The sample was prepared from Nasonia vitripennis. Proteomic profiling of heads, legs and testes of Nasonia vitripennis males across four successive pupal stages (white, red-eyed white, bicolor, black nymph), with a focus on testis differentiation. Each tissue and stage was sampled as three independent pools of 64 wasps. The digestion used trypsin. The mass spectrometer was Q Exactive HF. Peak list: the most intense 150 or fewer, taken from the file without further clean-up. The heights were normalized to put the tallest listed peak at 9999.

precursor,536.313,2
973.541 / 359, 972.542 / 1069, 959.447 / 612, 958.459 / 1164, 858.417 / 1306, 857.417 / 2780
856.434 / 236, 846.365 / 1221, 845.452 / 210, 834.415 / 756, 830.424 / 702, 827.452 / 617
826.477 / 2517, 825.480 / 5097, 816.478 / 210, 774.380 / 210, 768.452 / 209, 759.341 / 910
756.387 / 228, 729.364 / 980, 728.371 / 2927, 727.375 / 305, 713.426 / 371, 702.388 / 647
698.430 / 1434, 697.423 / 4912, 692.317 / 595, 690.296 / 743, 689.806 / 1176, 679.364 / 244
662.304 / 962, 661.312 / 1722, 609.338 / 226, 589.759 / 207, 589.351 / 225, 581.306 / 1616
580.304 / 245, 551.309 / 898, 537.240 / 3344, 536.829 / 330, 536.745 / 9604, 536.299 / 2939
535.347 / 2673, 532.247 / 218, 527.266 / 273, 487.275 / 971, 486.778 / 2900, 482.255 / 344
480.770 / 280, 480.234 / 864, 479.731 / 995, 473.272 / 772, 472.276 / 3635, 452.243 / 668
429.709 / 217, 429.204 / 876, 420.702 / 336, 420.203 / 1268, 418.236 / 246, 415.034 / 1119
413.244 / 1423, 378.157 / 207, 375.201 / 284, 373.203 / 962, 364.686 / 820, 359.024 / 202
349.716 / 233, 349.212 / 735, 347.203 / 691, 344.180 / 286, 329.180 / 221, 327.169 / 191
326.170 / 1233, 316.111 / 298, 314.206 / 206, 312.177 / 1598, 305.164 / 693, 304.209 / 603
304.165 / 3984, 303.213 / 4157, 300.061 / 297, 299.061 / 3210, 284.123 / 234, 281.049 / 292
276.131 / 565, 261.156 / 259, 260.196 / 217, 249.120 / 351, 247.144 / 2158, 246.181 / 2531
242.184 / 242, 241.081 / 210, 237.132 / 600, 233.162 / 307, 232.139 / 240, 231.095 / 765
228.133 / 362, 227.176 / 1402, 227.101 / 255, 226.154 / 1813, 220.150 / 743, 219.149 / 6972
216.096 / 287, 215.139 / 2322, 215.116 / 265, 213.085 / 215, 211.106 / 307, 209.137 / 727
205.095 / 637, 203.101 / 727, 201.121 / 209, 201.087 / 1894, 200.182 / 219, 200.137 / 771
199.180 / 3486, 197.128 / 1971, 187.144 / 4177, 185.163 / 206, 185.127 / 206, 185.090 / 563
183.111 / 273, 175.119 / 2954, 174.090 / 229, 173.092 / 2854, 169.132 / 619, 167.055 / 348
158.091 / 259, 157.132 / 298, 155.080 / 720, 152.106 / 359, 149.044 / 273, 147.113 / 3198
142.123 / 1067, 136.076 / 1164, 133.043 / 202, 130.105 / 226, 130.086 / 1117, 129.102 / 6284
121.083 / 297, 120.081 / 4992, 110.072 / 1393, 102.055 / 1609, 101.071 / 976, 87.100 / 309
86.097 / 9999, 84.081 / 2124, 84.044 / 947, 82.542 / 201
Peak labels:
mz,ion
147.113,y1 +K
246.181,y2 +V
472.276,y4 +PE
697.423,y6 +PK
349.212,y6++
825.480,y8 +GA
413.244,y8++
972.542,y9 +F
486.778,y9++
247.144,b2 +VF
304.165,b3 +G
375.201,b4 +A
129.102,y1-H2O
130.086,y1-NH3
219.149,a2
326.170,internal PEV
84.044,E-H2O immonium
84.081,K-NH3 immonium
102.055,E immonium
120.081,F immonium
121.083,F immonium isotope
130.105,y1-H2O isotope
220.150,a2 isotope
349.716,y6++ isotope
487.275,y9++ isotope
698.430,y6 isotope
826.477,y8 isotope
973.541,y9 isotope
Interpretation: VFGAPKPEVK - 99%
Elemental formula: C51H82N12O13